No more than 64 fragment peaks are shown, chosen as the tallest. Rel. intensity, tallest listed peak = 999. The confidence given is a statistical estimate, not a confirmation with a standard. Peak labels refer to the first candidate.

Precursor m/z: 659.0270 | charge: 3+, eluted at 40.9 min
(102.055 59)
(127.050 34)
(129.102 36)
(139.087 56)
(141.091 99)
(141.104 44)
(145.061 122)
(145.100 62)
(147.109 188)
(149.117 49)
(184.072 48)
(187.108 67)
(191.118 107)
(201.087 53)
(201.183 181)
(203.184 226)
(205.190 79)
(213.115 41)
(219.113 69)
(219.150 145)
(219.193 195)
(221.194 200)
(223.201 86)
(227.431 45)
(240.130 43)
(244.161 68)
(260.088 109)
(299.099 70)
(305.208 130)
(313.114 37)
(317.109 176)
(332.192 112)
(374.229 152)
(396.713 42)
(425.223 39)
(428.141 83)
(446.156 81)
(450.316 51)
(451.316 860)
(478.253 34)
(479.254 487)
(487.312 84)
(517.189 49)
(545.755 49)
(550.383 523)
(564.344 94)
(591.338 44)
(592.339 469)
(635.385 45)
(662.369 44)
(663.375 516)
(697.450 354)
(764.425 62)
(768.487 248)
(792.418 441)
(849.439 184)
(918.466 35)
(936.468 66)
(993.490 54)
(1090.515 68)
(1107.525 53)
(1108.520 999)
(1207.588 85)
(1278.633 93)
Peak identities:
mz,ion
102.055,imm. E
127.050,internal-GS-18
145.061,internal-GS
191.118,internal-AF-28
201.087,internal-AE
219.113,internal-AF
260.088,internal-SGD
305.208,tag ion
317.109,internal-GSGD
451.316,y1
479.254,b1
550.383,y2
564.344,a2
592.339,b2
635.385,a3
663.375,b3
697.450,y3
764.425,a4
768.487,y4
792.418,b4
849.439,b5
918.466,b6-18
936.468,b6
993.490,b7
1090.515,b8-18
1108.520,b8
1207.588,b9
1278.633,b10
Top hit: [+304.2054]-C[+71.0371]LAEGSGDVAFVK[+304.2054] (very likely)
Mods: an iTRAQ 8-plex tag on the N-terminus, propionamide on C1 and an iTRAQ 8-plex tag on K13
Molecular formula: C73[13C]14H143N21[15N]2O26S
Calculated mass: 1974.0706 Da
Cleavages seen: 12 of 12
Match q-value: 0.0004

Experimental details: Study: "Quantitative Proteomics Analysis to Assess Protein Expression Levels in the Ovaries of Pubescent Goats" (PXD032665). Biological source: Capra hircus. The sample: strain: Anhui white goat; material: ovary; itraq mix: prepubertal and pubertal ovaries. Digestion enzyme: trypsin. Instrument | Q Exactive HF.